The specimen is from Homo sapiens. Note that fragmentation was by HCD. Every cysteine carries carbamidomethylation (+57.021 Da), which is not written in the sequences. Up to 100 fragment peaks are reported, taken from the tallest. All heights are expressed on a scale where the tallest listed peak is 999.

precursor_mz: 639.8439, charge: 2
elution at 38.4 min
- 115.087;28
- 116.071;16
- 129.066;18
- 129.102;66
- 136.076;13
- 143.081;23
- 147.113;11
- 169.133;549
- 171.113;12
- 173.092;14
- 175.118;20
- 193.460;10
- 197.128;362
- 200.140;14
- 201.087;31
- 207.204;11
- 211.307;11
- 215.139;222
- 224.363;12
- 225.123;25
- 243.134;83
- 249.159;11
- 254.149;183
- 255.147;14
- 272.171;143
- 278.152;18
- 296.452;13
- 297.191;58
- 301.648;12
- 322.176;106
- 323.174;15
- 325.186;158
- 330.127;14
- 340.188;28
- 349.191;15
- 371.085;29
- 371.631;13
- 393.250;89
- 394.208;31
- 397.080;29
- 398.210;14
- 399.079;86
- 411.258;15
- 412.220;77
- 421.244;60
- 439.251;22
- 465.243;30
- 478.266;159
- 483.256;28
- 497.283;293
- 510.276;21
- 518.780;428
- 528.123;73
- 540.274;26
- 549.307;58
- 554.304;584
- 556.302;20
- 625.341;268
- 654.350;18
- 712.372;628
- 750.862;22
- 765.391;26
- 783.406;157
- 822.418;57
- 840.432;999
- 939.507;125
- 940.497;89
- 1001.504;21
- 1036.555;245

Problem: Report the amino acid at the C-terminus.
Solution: Arginine (R).

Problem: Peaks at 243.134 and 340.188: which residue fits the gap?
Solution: The gap comes to 97.054. The residue that fits is proline (P), residue mass 97.053.

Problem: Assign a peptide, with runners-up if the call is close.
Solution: {"ELPVGASAGPQPR": "99%"}

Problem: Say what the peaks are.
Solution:
ion	m/z
int GA	129.066
int PV-CO	169.133
y1	175.118
int PV	197.128
a2	215.139
b2-H2O	225.123
b2	243.134
int PVG	254.149
y2-NH3	255.147
y2	272.171
b3-H2O	322.176
int PQP	323.174
int PVGA	325.186
b3	340.188
a4	411.258
int PVGAS	412.220
b4-H2O	421.244
b4	439.251
b5-H2O	478.266
int PVGASA	483.256
y4	497.283
y11++	518.780
b6-H2O	549.307
y5	554.304
y6	625.341
b7	654.350
y7	712.372
y8	783.406
y9-H2O	822.418
y9	840.432
y10	939.507
y11	1036.555

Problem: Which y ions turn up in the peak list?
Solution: y1, y2, y4, y5, y6, y7, y8, y9, y10 and y11.

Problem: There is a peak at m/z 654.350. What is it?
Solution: m/z 654.350 is b7: the first 7 residues (ELPVGAS), charge 1+.